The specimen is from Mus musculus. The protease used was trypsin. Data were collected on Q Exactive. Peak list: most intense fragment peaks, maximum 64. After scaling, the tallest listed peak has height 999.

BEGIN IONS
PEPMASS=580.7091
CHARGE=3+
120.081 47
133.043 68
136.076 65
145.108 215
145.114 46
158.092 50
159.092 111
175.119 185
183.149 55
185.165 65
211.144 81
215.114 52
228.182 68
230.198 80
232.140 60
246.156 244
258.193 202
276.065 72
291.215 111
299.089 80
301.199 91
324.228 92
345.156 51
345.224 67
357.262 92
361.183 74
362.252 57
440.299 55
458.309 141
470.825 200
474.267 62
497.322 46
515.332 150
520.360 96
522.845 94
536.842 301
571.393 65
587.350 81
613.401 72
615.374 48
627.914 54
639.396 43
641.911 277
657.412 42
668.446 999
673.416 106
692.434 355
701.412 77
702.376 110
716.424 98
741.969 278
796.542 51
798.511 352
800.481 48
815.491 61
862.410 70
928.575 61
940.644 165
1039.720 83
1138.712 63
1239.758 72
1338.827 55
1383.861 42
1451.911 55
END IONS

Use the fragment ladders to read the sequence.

For precursor m/z 580.7091 and charge 3+: neutral mass 1739.105 Da.

y ladder as read from the C-terminus, with water plus a proton (19.018) as the base:
y1 175.119: +156.101 = R
y2 232.140: +57.021 = G
y3 345.224: +113.084 = L/I
y5 571.393: +226.169 = maybe L/I + L/I
y6 668.446: +97.053 = P
y7 940.644: +272.198 = K(+144.10)
y8 1039.720: +99.076 = V
y 1383.861: +344.141 = a gap, not read here
Spacing between the final y ion and MH+: 356.25 = a gap (could be L/I + V, after taking off the terminal +144.10, in either order)

Stepping through the b ions from the N-terminus, beginning from a proton (1.007):
b1 258.193: +257.186 = L/I with the terminal +144.10
b2 357.262: +99.069 = V
b3 458.309: +101.047 = T
b4 515.332: +57.023 = G
b5 701.412: +186.080 = W
b6 800.481: +99.069 = V

Putting the steps together: (itraq4)-LVTGWVK(itraq4)P[gap 226.169]LGR. This is not a full sequence. Mass does not tell L from I, so L stands for either.

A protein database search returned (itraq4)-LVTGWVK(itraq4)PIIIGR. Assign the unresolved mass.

Gap 226.169 -> II (226.168)
Calculated mass 1739.107 Da; observed 1739.105 Da.

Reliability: 99%
Explained peaks: 668.446 y6; 692.434 y11++; 536.842 b7++; 741.969 y12++; 641.911 b9++; 145.108 whole tag; 258.193 b1; 470.825 y7++; 175.119 y1; 940.644 y7; 515.332 b4; 458.309 b3; 159.092 Imm-W; 673.416 a5; 520.360 y8++; 357.262 b2; 324.228 internal PII; 1039.720 y8; 211.144 internal PI; 230.198 a1; 701.412 b5; 613.401 y9++; 345.224 y3; 571.393 y5; 232.140 y2; 440.299 b3-H2O; 183.149 internal PI-CO; 215.114 y2-NH3; 345.156 internal TGW; 158.092 y1-NH3; 615.374 internal GWVK(itraq4); 800.481 b6; 497.322 b4-H2O; 1383.861 y11